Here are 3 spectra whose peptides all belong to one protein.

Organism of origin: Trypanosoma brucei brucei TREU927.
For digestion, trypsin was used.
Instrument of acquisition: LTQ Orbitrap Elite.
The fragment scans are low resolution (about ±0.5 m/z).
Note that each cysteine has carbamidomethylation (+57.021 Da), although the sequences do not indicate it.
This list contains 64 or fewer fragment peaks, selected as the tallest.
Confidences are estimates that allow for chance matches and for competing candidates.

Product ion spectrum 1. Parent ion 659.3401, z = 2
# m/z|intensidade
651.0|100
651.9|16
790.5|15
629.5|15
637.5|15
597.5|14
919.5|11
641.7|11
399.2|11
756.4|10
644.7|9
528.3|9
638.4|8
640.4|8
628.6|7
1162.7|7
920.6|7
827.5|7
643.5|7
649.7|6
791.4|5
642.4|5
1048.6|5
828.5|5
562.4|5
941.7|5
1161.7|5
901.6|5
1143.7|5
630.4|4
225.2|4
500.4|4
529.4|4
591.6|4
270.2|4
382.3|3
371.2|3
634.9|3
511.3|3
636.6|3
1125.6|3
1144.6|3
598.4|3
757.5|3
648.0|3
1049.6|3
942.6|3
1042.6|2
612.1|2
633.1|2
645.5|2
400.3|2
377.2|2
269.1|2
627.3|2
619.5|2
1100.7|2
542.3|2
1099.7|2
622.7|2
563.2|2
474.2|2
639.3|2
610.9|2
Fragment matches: y3 377.2, y5 562.4, y7 790.5, y8 919.5, y9 1048.6, y10 1161.7, b2 270.2, b3 399.2, b4 528.3, b6 756.4, b7 827.5, b8 941.7, b9 1042.6, y6-H2O 643.5, b3-NH3 382.3, b4-NH3 511.3, b5-NH3 640.4, b10-H2O 1125.6, a3 371.2, a4 500.4, a5 629.5, b3 isotope 400.3, b4 isotope 529.4, y5 isotope 563.2, b6 isotope 757.5, y7 isotope 791.4, y8 isotope 920.6, b8 isotope 942.6, y9 isotope 1049.6
Candidate sequences:
1) RLEEEVANTTR (very strong, 99%)

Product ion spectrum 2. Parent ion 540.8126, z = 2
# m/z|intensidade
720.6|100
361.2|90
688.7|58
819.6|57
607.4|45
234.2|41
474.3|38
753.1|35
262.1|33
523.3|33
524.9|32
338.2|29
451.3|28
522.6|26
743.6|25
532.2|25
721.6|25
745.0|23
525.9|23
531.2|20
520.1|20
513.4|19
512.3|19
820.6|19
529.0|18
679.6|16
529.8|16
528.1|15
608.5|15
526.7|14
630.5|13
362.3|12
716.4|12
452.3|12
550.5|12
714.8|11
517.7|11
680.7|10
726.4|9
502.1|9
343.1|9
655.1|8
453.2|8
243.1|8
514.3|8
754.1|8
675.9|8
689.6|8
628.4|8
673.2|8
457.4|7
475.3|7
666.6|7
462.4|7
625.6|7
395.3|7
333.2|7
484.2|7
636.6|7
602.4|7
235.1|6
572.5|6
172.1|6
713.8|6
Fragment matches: y2 338.2, y3 451.3, y4 550.5, y5 607.4, y6 720.6, y7 819.6, b2 262.1, b3 361.2, b4 474.3, b5 531.2, b6 630.5, b7 743.6, b3-H2O 343.1, b4-NH3 457.4, b5-H2O 513.4, b7-NH3 726.4, a2 234.2, a3 333.2, a6 602.4, b3 isotope 362.3, b4 isotope 475.3, y5 isotope 608.5, y6 isotope 721.6, y7 isotope 820.6
Candidate sequences:
1) NFVLGVLYR (very strong, 99%)

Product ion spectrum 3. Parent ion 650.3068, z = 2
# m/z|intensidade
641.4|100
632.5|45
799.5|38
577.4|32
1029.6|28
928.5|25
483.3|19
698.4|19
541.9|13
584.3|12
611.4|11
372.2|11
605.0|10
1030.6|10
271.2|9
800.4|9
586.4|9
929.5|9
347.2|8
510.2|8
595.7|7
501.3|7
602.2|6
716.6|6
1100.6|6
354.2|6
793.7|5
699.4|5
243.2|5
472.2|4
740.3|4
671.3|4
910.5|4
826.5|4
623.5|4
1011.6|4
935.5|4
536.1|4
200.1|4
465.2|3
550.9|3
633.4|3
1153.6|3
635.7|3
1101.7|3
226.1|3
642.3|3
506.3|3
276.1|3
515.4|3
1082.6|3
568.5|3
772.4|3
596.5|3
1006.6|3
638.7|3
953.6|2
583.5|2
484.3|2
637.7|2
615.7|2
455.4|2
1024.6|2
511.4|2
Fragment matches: y2 276.1, y3 347.2, y4 510.2, y5 611.4, y6 698.4, y7 799.5, y8 928.5, y9 1029.6, y9++ 515.4, y10 1100.6, y10++ 550.9, y11++ 586.4, b3 200.1, b4 271.2, b5 372.2, b6 501.3, b7 602.2, b10 953.6, b11 1024.6, y8-H2O 910.5, y9-H2O 1011.6, y10-H2O 1082.6, y10-H2O++ 541.9, y11-H2O++ 577.4, b5-H2O 354.2, b6-H2O 483.3, b7-H2O 584.3, b8-H2O 671.3, b9-H2O 772.4, b10-H2O 935.5, b11-H2O 1006.6, a4 243.2, p-H2O++ 641.4, b6-H2O isotope 484.3, y4 isotope 511.4, y6 isotope 699.4, y7 isotope 800.4, y8 isotope 929.5, y9 isotope 1030.6, y10 isotope 1101.7
Candidate sequences:
1) GAAATETSTYAEK (very strong, 99%)

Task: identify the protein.
Uncharacterized protein (Tb06.3A7.1270, Q585A3).

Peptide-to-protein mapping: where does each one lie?
NFVLGVLYR (105-113), GAAATETSTYAEK (195-207), RLEEEVANTTR (222-232).

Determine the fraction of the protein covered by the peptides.
The protein has 302 residues and they cover 33 of them (11%).